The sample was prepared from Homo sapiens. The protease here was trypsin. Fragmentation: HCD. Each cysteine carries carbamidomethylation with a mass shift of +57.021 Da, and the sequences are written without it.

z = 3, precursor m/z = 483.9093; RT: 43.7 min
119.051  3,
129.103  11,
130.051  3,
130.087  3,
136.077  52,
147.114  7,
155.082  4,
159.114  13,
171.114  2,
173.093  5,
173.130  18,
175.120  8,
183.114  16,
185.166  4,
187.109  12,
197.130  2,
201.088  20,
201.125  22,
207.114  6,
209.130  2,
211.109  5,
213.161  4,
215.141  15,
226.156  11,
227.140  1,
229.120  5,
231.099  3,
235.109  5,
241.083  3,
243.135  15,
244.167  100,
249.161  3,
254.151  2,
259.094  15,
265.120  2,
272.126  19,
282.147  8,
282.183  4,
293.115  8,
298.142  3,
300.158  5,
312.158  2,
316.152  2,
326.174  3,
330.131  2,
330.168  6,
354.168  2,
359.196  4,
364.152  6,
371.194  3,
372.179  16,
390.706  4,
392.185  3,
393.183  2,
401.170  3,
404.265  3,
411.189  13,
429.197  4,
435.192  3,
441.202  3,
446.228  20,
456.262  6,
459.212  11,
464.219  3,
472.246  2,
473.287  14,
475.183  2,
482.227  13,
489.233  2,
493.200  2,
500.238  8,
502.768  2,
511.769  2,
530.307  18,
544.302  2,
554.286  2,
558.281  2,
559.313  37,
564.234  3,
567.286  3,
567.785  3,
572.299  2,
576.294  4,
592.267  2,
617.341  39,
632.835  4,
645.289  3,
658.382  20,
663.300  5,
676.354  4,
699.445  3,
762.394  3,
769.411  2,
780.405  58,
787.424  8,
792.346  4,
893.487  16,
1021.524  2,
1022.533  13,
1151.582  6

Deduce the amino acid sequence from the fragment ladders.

The 3+ precursor at m/z 483.9093 corresponds to a neutral mass of 1448.706 Da.

y ladder from the C-terminus, baseline water + proton = 19.018:
y1 147.114: +128.096 = K
y2 244.167: +97.053 = P
y3 359.196: +115.029 = D
y4 446.228: +87.032 = S
y5 559.313: +113.085 = L/I
y6 658.382: +99.069 = V
y7 787.424: +129.042 = E
y9 1021.524: +234.100 = a gap (could be A + Y, or F + S, or H + P, in either order)
What is left from the last y ion to MH+: 428.19 = an unresolved gap

b series read N-terminus first; origin at a proton (1.007):
b2 229.120: +228.113 = a gap (could be D + L/I, or E + V, or M + P, in either order)
b3 300.158: +71.038 = A
b4 429.197: +129.039 = E
b5 500.238: +71.041 = A
b6 663.300: +163.062 = Y
b7 792.346: +129.046 = E

These singly charged ions give only part of the sequence: (228.113 Da)AEAYEVLSDPK. L = Leu or Ile.

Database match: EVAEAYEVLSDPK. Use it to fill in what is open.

228.113 Da is EV, whose residues add up to 228.111.
Whole peptide: calculated 1448.703 Da, measured 1448.706.

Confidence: 99%
Marked peaks: 147.114 y1; 244.167 y2; 359.196 y3; 446.228 y4; 559.313 y5; 658.382 y6; 787.424 y7; 1021.524 y9; 229.120 b2; 300.158 b3; 429.197 b4; 500.238 b5; 663.300 b6; 792.346 b7; 129.103 y1-H2O; 130.087 y1-NH3; 226.156 y2-H2O; 227.140 y2-NH3; 769.411 y7-H2O; 211.109 b2-H2O; 282.147 b3-H2O; 411.189 b4-H2O; 482.227 b5-H2O; 645.289 b6-H2O; 201.125 a2; 472.246 a5; 272.126 AEA internal; 298.142 LSD-H2O internal; 316.152 LSD internal; 364.152 EAY internal; 371.194 VAEA internal; 392.185 YEV internal; 435.192 AEAY internal; 493.200 EAYE internal; 136.077 imm(Y)